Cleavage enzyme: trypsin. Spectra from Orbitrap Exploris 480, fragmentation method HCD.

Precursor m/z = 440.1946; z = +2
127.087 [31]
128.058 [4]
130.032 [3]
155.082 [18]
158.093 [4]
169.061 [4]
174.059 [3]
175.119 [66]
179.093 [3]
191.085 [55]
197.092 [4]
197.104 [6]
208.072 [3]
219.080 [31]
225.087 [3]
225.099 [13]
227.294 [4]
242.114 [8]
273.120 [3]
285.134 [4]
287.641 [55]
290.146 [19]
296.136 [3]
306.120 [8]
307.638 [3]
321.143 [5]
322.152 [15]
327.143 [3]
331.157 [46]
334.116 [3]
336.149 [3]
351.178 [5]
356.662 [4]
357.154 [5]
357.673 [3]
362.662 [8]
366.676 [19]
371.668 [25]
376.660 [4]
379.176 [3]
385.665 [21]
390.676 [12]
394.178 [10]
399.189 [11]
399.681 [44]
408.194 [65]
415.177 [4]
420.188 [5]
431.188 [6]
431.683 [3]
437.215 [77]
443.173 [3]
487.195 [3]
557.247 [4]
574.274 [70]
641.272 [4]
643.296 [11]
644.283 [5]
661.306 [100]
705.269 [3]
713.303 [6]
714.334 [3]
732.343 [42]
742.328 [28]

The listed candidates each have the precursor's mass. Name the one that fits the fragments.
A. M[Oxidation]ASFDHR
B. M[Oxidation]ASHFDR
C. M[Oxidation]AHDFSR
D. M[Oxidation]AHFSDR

B, namely M[Oxidation]ASHFDR.

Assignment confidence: 0.99
Ions assigned:
| m/z | ion |
|---|---|
| 661.306 | y5+ |
| 437.215 | y3+ |
| 574.274 | y4+ |
| 175.119 | y1+ |
| 408.194 | precursor-CH4SO++ |
| 287.641 | y4++ |
| 191.085 | a2+ |
| 331.157 | y5++ |
| 732.343 | y6+ |
| 219.080 | b2+ |
| 366.676 | y6++ |
| 290.146 | y2+ |
| 155.082 | b2-CH4SO+ |
| 322.152 | y5-H2O++ |
| 225.099 | SH internal |
| 643.296 | y5-H2O+ |
| 242.114 | b3-CH4SO+ |
| 197.104 | SH-CO internal |
| 431.188 | precursor-H2O++ |
| 644.283 | y5-NH3+ |
| 420.188 | y3-NH3+ |
| 641.272 | b6-CH4SO+ |
| 415.177 | a4+ |
| 557.247 | y4-NH3+ |
| 285.134 | HF internal |
| 158.093 | y1-NH3+ |
| 357.673 | y6-H2O++ |
| 487.195 | SHFD internal |
| 379.176 | b4-CH4SO+ |
| 273.120 | y2-NH3+ |
| 443.173 | b4+ |
| 714.334 | y6-H2O+ |
| 296.136 | ASH internal |
| 431.683 | precursor-NH3++ |
| 705.269 | b6+ |